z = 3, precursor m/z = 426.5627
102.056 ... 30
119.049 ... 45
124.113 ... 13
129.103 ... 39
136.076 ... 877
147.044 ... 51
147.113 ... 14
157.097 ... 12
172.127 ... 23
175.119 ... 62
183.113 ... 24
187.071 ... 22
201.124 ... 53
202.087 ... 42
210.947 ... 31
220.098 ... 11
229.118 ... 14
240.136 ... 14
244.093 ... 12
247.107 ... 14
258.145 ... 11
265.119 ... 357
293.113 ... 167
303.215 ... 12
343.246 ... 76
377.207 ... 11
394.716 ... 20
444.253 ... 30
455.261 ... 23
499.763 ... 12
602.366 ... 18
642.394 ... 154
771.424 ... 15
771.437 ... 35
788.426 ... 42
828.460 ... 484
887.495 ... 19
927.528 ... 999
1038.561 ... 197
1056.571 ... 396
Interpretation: unassigned
Observed mass: 1276.666 Da

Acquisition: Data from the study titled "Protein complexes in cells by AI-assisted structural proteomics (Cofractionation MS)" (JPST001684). This sample is of Bacillus subtilis subsp. subtilis str. 168 origin. Sample conditions: strain: 168. Proteolytic enzyme: trypsin. Tandem mass spectra were obtained on Q Exactive.